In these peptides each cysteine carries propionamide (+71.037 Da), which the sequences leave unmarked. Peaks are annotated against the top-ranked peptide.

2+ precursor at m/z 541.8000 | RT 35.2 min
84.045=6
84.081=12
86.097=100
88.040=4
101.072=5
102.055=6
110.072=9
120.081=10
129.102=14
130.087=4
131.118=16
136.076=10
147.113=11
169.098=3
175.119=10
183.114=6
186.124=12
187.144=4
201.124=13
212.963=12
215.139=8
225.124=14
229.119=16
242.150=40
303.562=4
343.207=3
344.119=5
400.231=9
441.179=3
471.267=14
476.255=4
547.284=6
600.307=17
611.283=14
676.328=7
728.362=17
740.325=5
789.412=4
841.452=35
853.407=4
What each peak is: 175.119 [y1]; 343.207 [y3]; 400.231 [y4]; 471.267 [y5]; 600.307 [y6]; 728.362 [y7]; 841.452 [y8]; 242.150 [b2]; 476.255 [y9-H2O^2]; 225.124 [b2-NH3]; 169.098 [internal-PA]; 84.045 [imm E-H2O]; 86.097 [imm L/I]; 101.072 [imm Q]; 102.055 [imm E]
Best candidate: LQLQEAGPAR
Reliability: 99%
Could also be: none found
Precursor mass error: -2.4 ppm
Intensity explained: 57%
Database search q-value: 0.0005

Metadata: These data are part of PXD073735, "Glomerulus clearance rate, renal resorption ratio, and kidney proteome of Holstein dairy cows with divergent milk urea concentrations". organism=Bos taurus. Peptides were generated by digestion with trypsin. MS used: Q Exactive HF.